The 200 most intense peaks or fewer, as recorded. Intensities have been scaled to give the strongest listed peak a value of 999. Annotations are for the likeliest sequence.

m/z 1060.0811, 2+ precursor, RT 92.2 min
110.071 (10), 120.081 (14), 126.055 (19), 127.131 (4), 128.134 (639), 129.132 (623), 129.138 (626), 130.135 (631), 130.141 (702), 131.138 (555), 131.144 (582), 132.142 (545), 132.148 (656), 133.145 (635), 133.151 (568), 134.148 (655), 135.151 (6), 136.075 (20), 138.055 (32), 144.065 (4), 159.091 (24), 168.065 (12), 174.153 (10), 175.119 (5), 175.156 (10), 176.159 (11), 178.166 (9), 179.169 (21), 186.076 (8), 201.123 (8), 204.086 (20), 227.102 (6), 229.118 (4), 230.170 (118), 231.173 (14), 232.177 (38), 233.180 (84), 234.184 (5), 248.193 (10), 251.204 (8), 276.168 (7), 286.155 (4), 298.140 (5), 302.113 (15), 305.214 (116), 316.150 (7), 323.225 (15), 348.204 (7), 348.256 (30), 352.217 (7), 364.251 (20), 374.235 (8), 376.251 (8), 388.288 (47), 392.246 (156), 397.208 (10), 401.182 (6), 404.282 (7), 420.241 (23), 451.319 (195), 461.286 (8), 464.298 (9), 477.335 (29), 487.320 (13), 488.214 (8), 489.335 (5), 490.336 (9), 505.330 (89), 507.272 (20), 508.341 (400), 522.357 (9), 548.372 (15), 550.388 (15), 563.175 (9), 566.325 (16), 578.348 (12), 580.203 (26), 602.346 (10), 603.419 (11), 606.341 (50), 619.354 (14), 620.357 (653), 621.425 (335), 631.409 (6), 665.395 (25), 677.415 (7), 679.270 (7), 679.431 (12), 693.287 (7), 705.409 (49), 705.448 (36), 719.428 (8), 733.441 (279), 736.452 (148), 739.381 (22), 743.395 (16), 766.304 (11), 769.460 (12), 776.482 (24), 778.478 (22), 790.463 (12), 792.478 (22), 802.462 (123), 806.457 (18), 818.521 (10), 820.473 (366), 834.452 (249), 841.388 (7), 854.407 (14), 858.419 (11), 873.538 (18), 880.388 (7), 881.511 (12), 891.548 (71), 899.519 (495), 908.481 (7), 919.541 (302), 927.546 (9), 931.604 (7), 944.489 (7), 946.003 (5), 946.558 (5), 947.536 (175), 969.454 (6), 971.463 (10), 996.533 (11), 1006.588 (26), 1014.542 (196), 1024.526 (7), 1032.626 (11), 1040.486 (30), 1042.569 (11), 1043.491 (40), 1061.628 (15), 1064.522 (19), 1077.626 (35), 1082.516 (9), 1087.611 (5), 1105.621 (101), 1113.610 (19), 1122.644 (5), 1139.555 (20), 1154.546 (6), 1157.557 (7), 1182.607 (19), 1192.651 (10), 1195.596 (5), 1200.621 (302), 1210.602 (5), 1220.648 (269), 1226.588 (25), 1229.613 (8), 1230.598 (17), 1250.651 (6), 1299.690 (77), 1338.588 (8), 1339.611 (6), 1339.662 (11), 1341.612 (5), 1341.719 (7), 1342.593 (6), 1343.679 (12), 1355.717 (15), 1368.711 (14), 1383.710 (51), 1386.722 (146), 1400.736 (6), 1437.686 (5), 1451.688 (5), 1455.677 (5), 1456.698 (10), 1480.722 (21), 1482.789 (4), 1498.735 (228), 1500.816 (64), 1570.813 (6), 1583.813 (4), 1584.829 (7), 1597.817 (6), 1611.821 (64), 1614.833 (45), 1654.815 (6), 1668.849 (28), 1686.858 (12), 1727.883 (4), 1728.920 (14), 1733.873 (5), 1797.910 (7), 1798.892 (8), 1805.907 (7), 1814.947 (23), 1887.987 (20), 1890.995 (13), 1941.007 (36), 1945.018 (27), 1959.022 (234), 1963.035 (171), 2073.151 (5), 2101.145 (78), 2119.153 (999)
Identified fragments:
- 451.319: y1 +K[TMTpro]
- 508.341: y2 +G
- 621.425: y3 +I
- 736.452: y4 +D
- 899.519: y5 +Y
- 1014.542: y6 +D
- 1200.621: y7 +W
- 1299.690: y8 +V
- 1386.722: y9 +S
- 1614.833: y11 +DI
- 392.246: b1 +[TMTpro]-S
- 505.330: b2 +L
- 620.357: b3 +D
- 733.441: b4 +I
- 820.473: b5 +S
- 919.541: b6 +V
- 1105.621: b7 +W
- 1220.648: b8 +D
- 1383.710: b9 +Y
- 1498.735: b10 +D
- 1611.821: b11 +I
- 1668.849: b12 +G
- 603.419: y3-H2O
- 719.428: y4-NH3
- 881.511: y5-H2O
- 996.533: y6-H2O
- 1182.607: y7-H2O
- 1368.711: y9-H2O
- 1482.789: y10-NH3
- 1597.817: y11-NH3
- 487.320: b2-H2O
- 602.346: b3-H2O
- 802.462: b5-H2O
- 1087.611: b7-H2O
- 1480.722: b10-H2O
- 364.251: a1
- 477.335: a2
- 705.448: a4
- 792.478: a5
- 891.548: a6
- 1077.626: a7
- 1355.717: a9
- 2119.153: p
- 201.123: internal IS
- 229.118: internal LD
- 286.155: internal VW
- 298.140: internal DIS-H2O
- 302.113: internal WD
- 316.150: internal DIS
- 401.182: internal VWD
- 488.214: internal SVWD
- 580.203: internal WDYD
- 136.075: imm(Y)
- 159.091: imm(W)
- 305.214: cleaved tag
- 127.131: reporter
- 128.134: reporter
- 129.132: reporter
- 129.138: reporter
- 130.135: reporter
- 130.141: reporter
- 131.138: reporter
- 131.144: reporter
- 132.142: reporter
- 132.148: reporter
- 133.145: reporter
- 133.151: reporter
- 134.148: reporter
- 135.151: reporter
Top candidate: [TMTpro]-SLDISVWDYDIGK[TMTpro]
How sure: 99%
Modifications: a TMTpro tag on the N-terminus and a TMTpro tag on K13
Elemental formula: C85[13C]14H153N17[15N]4O29
Theoretical neutral mass: 2118.1494 Da
Error: -0.8 ppm
Matched intensity: 84%
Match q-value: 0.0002
Protein match: Rabphilin-3A (Rph3a, P47709)
Likely interfering peptide: [TMTpro]-GGFVLLDGETFEVK[TMTpro], 2+, precursor 1060.10. Ions: y2 550.388, b3 566.325, b4 665.395, y3 679.431, b5 778.478, y5 927.546, b7 1006.588, y7 1113.610, b9 1192.651, y9 1341.719

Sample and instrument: Species: Rattus norvegicus. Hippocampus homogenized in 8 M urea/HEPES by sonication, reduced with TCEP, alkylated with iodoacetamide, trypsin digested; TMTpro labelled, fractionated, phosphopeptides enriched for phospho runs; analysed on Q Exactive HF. Recorded for this sample: material: hippocampus; time: aged (70 weeks old at start); tmt mix: ethanol gavage and water gavage rats; fraction: 17. Proteins were proteolysed with trypsin. The experiment used Q Exactive HF as its mass spectrometer.